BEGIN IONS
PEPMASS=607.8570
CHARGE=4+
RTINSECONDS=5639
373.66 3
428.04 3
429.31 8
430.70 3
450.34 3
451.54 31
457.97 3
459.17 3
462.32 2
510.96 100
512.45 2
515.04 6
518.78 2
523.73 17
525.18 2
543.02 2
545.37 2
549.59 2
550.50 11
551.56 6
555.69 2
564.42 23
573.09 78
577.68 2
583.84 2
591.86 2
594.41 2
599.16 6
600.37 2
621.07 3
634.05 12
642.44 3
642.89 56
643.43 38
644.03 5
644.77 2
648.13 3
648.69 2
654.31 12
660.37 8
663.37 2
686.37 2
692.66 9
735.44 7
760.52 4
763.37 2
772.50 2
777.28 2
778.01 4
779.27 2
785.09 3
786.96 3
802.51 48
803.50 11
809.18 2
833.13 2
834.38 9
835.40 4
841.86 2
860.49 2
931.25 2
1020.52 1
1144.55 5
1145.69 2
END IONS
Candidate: [TMTpro]-TLNINGQVPTGDGPPLVK[TMTpro]
Match confidence: confident, 99%
Not ruled out: n/a
Modified residues: a TMTpro tag on the N-terminus and a TMTpro tag on K18
Formula: C96[13C]14H184N24[15N]4O32
Explained intensity: 34%
Bonds covered: 7 of 17
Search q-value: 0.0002
Protein: Protein 4.1 (Epb41, P48193)
Location: 710-727
Organism: Mus musculus
Observed mass: 2427.399 Da
Residues whose order the peaks leave open: T1-N5, G6-Q7, P9-D12, G13-P14, P15-L16
What each peak is: 451.54: y1; 457.97: y6^2+; 550.50: y2; 573.09: b8^2+; 634.05: y10-H2O^2+; 642.89: y10^2+; 692.66: y11^2+; 760.52: y4; 785.09: y13^2+

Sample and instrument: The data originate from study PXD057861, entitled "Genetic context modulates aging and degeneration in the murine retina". The origin of the sample is Mus musculus. Sample details: material: retina; mixed conditions: nine mouse strains at 4, 12 and 18 months, both sexes, plus pooled carrier channel. Enzymatic digestion was performed using trypsin. How were the spectra acquired? On Orbitrap Eclipse, using CID. Expect fragment mass errors of up to 0.5 m/z.